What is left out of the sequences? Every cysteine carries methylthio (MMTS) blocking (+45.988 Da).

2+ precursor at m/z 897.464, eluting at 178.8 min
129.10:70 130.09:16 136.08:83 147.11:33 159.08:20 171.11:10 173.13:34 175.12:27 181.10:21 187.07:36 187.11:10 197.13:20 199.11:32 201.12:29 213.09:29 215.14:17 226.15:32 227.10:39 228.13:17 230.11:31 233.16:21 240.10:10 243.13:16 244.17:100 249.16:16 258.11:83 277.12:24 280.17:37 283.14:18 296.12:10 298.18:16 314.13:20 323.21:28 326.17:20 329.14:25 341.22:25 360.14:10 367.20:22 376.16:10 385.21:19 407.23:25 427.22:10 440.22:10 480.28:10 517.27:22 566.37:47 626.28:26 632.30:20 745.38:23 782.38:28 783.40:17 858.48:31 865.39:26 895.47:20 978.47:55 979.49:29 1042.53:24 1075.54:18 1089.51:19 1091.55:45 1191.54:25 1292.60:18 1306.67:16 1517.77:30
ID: YLPDTLLLEECGLLR
Confidence: fairly high
Modified residues: only the fixed ones; Formula: C80H132N18O24S2; Monoisotopic mass: 1792.9103 Da; Matched intensity: 16%; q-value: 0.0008; Protein match: Catechol O-methyltransferase (COMT, P21964); Precursor neutral mass: 1792.913 Da; Residues whose order the peaks leave open: Y1-L2, P3-L6, E9-L14
Assigned peaks:
  175.12 y1
  865.39 y7
  978.47 y8
  1091.55 y9
  1517.77 y13
  249.16 a2
  136.08 immonium Y

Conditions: organism=Homo sapiens. The protease used was trypsin. The peptide ions were fragmented by HCD; the mass spectrometer was Q Exactive.